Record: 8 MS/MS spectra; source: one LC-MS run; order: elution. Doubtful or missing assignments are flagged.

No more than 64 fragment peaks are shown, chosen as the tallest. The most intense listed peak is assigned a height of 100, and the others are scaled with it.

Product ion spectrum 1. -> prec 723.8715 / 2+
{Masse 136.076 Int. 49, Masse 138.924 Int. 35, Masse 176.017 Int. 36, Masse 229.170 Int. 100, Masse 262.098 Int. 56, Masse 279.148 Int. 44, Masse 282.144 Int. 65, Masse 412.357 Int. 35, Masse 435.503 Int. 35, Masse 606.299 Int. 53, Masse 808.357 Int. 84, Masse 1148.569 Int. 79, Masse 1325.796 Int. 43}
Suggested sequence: QGIGLAVSDGPNYR, possible, 60%
Marked peaks:
{Masse 136.076 Int. 49 <imm Y>, Masse 138.924 Int. 35 <?>, Masse 176.017 Int. 36 <?>, Masse 229.170 Int. 100 <?>, Masse 262.098 Int. 56 <?>, Masse 279.148 Int. 44 <?>, Masse 282.144 Int. 65 <b3-17>, Masse 412.357 Int. 35 <?>, Masse 435.503 Int. 35 <?>, Masse 606.299 Int. 53 <y5>, Masse 808.357 Int. 84 <y7>, Masse 1148.569 Int. 79 <y11>, Masse 1325.796 Int. 43 <?>}

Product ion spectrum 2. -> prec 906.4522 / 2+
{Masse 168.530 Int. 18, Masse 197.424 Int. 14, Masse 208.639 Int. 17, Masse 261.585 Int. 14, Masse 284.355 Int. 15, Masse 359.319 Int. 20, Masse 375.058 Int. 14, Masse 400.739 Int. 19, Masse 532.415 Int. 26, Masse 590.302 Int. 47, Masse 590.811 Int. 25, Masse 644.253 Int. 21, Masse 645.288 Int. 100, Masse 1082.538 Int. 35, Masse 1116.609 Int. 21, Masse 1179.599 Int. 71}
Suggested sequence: YLQNNPPQLVPEEDR, possible, 60%
Marked peaks:
{Masse 168.530 Int. 18 <?>, Masse 197.424 Int. 14 <?>, Masse 208.639 Int. 17 <?>, Masse 261.585 Int. 14 <?>, Masse 284.355 Int. 15 <?>, Masse 359.319 Int. 20 <?>, Masse 375.058 Int. 14 <?>, Masse 400.739 Int. 19 <?>, Masse 532.415 Int. 26 <?>, Masse 590.302 Int. 47 <y10(2+)>, Masse 590.811 Int. 25 <?>, Masse 644.253 Int. 21 <?>, Masse 645.288 Int. 100 <y5>, Masse 1082.538 Int. 35 <y9>, Masse 1116.609 Int. 21 <?>, Masse 1179.599 Int. 71 <y10>}

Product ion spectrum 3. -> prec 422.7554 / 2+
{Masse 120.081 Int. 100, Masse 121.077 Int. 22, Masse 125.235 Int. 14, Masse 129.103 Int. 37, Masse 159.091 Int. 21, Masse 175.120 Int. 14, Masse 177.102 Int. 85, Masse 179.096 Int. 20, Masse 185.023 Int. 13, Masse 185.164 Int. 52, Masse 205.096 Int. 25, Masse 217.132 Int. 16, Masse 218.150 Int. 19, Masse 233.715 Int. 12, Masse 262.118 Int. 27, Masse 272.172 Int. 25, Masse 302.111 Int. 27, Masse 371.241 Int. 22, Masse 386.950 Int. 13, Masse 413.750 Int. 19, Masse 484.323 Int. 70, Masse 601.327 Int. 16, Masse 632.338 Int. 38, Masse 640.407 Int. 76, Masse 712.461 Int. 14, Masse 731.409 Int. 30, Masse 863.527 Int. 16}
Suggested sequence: GFGVLVPR, confident, 99%
Marked peaks:
{Masse 120.081 Int. 100 <imm F>, Masse 121.077 Int. 22 <?>, Masse 125.235 Int. 14 <?>, Masse 129.103 Int. 37 <?>, Masse 159.091 Int. 21 <?>, Masse 175.120 Int. 14 <y1>, Masse 177.102 Int. 85 <a2>, Masse 179.096 Int. 20 <?>, Masse 185.023 Int. 13 <?>, Masse 185.164 Int. 52 <?>, Masse 205.096 Int. 25 <b2>, Masse 217.132 Int. 16 <?>, Masse 218.150 Int. 19 <?>, Masse 233.715 Int. 12 <?>, Masse 262.118 Int. 27 <b3>, Masse 272.172 Int. 25 <y2>, Masse 302.111 Int. 27 <?>, Masse 371.241 Int. 22 <y3>, Masse 386.950 Int. 13 <?>, Masse 413.750 Int. 19 <p-18(2+)>, Masse 484.323 Int. 70 <y4>, Masse 601.327 Int. 16 <?>, Masse 632.338 Int. 38 <?>, Masse 640.407 Int. 76 <y6>, Masse 712.461 Int. 14 <?>, Masse 731.409 Int. 30 <?>, Masse 863.527 Int. 16 <?>}

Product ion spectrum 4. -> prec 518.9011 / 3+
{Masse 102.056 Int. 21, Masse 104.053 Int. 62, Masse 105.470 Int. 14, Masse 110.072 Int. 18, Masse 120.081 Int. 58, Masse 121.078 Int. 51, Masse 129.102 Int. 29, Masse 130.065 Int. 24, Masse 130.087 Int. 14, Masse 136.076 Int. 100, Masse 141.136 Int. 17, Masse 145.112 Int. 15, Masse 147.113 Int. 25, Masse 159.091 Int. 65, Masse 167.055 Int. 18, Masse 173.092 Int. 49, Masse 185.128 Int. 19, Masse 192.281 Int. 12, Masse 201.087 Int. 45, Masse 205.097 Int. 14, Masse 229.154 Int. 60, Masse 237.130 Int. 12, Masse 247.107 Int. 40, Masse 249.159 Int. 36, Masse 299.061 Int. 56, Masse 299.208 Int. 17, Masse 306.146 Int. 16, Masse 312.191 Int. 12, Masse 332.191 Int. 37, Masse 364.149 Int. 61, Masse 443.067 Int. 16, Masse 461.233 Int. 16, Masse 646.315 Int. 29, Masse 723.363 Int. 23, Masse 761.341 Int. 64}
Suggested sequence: AEYIWMDGQEGQK, confident, 99%
Marked peaks:
{Masse 102.056 Int. 21 <imm E>, Masse 104.053 Int. 62 <imm M>, Masse 105.470 Int. 14 <?>, Masse 110.072 Int. 18 <?>, Masse 120.081 Int. 58 <?>, Masse 121.078 Int. 51 <?>, Masse 129.102 Int. 29 <y1-18>, Masse 130.065 Int. 24 <?>, Masse 130.087 Int. 14 <y1-17>, Masse 136.076 Int. 100 <imm Y>, Masse 141.136 Int. 17 <?>, Masse 145.112 Int. 15 <?>, Masse 147.113 Int. 25 <y1>, Masse 159.091 Int. 65 <imm W>, Masse 167.055 Int. 18 <?>, Masse 173.092 Int. 49 <a2>, Masse 185.128 Int. 19 <?>, Masse 192.281 Int. 12 <?>, Masse 201.087 Int. 45 <b2>, Masse 205.097 Int. 14 <?>, Masse 229.154 Int. 60 <?>, Masse 237.130 Int. 12 <?>, Masse 247.107 Int. 40 <?>, Masse 249.159 Int. 36 <?>, Masse 299.061 Int. 56 <?>, Masse 299.208 Int. 17 <?>, Masse 306.146 Int. 16 <?>, Masse 312.191 Int. 12 <?>, Masse 332.191 Int. 37 <y3>, Masse 364.149 Int. 61 <b3>, Masse 443.067 Int. 16 <?>, Masse 461.233 Int. 16 <y4>, Masse 646.315 Int. 29 <y6>, Masse 723.363 Int. 23 <?>, Masse 761.341 Int. 64 <y7>}

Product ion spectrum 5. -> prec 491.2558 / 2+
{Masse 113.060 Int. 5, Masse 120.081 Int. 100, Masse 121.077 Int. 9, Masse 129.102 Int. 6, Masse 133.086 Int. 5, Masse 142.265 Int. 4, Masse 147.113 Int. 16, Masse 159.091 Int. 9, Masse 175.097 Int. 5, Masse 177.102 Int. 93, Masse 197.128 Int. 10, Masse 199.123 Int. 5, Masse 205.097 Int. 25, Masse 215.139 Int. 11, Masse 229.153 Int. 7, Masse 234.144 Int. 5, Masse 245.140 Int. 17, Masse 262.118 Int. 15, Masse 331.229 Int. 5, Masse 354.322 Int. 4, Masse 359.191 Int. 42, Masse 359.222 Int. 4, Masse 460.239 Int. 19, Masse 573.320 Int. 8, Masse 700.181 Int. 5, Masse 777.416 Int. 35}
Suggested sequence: GFGFITPDK, confident, 99%
Marked peaks:
{Masse 113.060 Int. 5 <?>, Masse 120.081 Int. 100 <imm F>, Masse 121.077 Int. 9 <?>, Masse 129.102 Int. 6 <y1-18>, Masse 133.086 Int. 5 <?>, Masse 142.265 Int. 4 <?>, Masse 147.113 Int. 16 <y1>, Masse 159.091 Int. 9 <?>, Masse 175.097 Int. 5 <?>, Masse 177.102 Int. 93 <a2>, Masse 197.128 Int. 10 <internal IT-18>, Masse 199.123 Int. 5 <?>, Masse 205.097 Int. 25 <b2>, Masse 215.139 Int. 11 <internal IT>, Masse 229.153 Int. 7 <?>, Masse 234.144 Int. 5 <?>, Masse 245.140 Int. 17 <?>, Masse 262.118 Int. 15 <b3>, Masse 331.229 Int. 5 <?>, Masse 354.322 Int. 4 <?>, Masse 359.191 Int. 42 <y3>, Masse 359.222 Int. 4 <?>, Masse 460.239 Int. 19 <y4>, Masse 573.320 Int. 8 <y5>, Masse 700.181 Int. 5 <?>, Masse 777.416 Int. 35 <y7>}

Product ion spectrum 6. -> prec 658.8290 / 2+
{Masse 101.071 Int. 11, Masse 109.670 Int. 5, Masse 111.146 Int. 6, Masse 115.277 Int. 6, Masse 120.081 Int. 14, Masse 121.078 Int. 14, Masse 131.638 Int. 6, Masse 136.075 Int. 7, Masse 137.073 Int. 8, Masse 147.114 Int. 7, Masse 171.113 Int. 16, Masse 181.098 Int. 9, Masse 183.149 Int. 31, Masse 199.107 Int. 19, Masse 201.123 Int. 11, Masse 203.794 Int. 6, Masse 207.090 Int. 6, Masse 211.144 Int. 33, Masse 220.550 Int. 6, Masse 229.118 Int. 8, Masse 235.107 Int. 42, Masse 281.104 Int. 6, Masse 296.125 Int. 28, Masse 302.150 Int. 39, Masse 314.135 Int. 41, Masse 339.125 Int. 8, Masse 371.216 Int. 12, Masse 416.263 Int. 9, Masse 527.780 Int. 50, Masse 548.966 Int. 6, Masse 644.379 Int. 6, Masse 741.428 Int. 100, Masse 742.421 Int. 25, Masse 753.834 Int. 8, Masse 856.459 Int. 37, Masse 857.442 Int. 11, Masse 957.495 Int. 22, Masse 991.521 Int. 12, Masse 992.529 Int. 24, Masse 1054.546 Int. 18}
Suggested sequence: DFPTDPVEQLR, confident, 99%
Marked peaks:
{Masse 101.071 Int. 11 <imm Q>, Masse 109.670 Int. 5 <?>, Masse 111.146 Int. 6 <?>, Masse 115.277 Int. 6 <?>, Masse 120.081 Int. 14 <imm F>, Masse 121.078 Int. 14 <?>, Masse 131.638 Int. 6 <?>, Masse 136.075 Int. 7 <?>, Masse 137.073 Int. 8 <?>, Masse 147.114 Int. 7 <?>, Masse 171.113 Int. 16 <internal PT-28>, Masse 181.098 Int. 9 <internal PT-18>, Masse 183.149 Int. 31 <?>, Masse 199.107 Int. 19 <internal PT>, Masse 201.123 Int. 11 <internal VE-28>, Masse 203.794 Int. 6 <?>, Masse 207.090 Int. 6 <?>, Masse 211.144 Int. 33 <?>, Masse 220.550 Int. 6 <?>, Masse 229.118 Int. 8 <internal VE>, Masse 235.107 Int. 42 <a2>, Masse 281.104 Int. 6 <?>, Masse 296.125 Int. 28 <internal PTD-18>, Masse 302.150 Int. 39 <?>, Masse 314.135 Int. 41 <internal PTD>, Masse 339.125 Int. 8 <?>, Masse 371.216 Int. 12 <y6(2+)>, Masse 416.263 Int. 9 <y3>, Masse 527.780 Int. 50 <y9(2+)>, Masse 548.966 Int. 6 <?>, Masse 644.379 Int. 6 <y5>, Masse 741.428 Int. 100 <y6>, Masse 742.421 Int. 25 <?>, Masse 753.834 Int. 8 <?>, Masse 856.459 Int. 37 <y7>, Masse 857.442 Int. 11 <?>, Masse 957.495 Int. 22 <y8>, Masse 991.521 Int. 12 <?>, Masse 992.529 Int. 24 <?>, Masse 1054.546 Int. 18 <y9>}

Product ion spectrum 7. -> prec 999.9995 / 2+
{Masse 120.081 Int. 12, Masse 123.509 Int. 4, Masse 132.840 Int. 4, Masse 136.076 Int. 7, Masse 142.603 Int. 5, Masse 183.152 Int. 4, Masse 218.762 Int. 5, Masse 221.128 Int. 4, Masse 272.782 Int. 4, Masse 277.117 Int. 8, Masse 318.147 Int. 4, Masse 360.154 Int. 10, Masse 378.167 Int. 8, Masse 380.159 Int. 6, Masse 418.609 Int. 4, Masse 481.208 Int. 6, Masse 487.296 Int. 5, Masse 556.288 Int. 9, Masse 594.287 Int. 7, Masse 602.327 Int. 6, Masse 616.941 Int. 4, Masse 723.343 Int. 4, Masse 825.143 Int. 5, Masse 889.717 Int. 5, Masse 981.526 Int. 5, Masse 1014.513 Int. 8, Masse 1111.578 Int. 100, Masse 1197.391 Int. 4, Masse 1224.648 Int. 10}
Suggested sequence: FETFSYLPPLSDDQIAR, probable, 90%
Marked peaks:
{Masse 120.081 Int. 12 <imm F>, Masse 123.509 Int. 4 <?>, Masse 132.840 Int. 4 <?>, Masse 136.076 Int. 7 <imm Y>, Masse 142.603 Int. 5 <?>, Masse 183.152 Int. 4 <?>, Masse 218.762 Int. 5 <?>, Masse 221.128 Int. 4 <?>, Masse 272.782 Int. 4 <?>, Masse 277.117 Int. 8 <b2>, Masse 318.147 Int. 4 <?>, Masse 360.154 Int. 10 <b3-18>, Masse 378.167 Int. 8 <b3>, Masse 380.159 Int. 6 <?>, Masse 418.609 Int. 4 <?>, Masse 481.208 Int. 6 <?>, Masse 487.296 Int. 5 <y4>, Masse 556.288 Int. 9 <y10(2+)>, Masse 594.287 Int. 7 <?>, Masse 602.327 Int. 6 <y5>, Masse 616.941 Int. 4 <?>, Masse 723.343 Int. 4 <?>, Masse 825.143 Int. 5 <?>, Masse 889.717 Int. 5 <?>, Masse 981.526 Int. 5 <?>, Masse 1014.513 Int. 8 <y9>, Masse 1111.578 Int. 100 <y10>, Masse 1197.391 Int. 4 <?>, Masse 1224.648 Int. 10 <y11>}

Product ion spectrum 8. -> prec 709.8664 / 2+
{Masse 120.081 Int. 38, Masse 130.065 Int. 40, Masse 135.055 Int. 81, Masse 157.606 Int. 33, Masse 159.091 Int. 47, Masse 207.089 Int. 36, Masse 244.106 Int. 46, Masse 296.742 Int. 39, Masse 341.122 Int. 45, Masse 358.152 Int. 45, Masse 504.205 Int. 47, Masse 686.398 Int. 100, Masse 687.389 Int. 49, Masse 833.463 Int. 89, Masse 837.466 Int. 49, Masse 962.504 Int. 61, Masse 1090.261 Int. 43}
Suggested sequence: WGNVEFPLPFGR, probable, 90%
Marked peaks:
{Masse 120.081 Int. 38 <imm F>, Masse 130.065 Int. 40 <?>, Masse 135.055 Int. 81 <?>, Masse 157.606 Int. 33 <?>, Masse 159.091 Int. 47 <imm W>, Masse 207.089 Int. 36 <?>, Masse 244.106 Int. 46 <b2>, Masse 296.742 Int. 39 <?>, Masse 341.122 Int. 45 <b3-17>, Masse 358.152 Int. 45 <b3>, Masse 504.205 Int. 47 <?>, Masse 686.398 Int. 100 <y6>, Masse 687.389 Int. 49 <?>, Masse 833.463 Int. 89 <y7>, Masse 837.466 Int. 49 <?>, Masse 962.504 Int. 61 <y8>, Masse 1090.261 Int. 43 <?>}

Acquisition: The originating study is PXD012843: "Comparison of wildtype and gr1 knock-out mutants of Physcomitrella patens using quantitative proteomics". organism=Physcomitrium patens. The study asks how loss of the plastid/mitochondrial glutathione reductase GR1 affects the moss proteome and redox balance. Wild-type background (redox sensor line) and gr1 knockout protonema were metabolically labelled with 15N and mixed, under low light or after 1 h of high light, with one label swap per light condition. Conditions of this sample: material: protonema; treatment: low light; mixed genotypes: wild type background (plastid roGFP2 sensor line) and gr1 knockout. Digestion enzyme: trypsin. The instrument in this experiment was Q Exactive; ions were fragmented by HCD.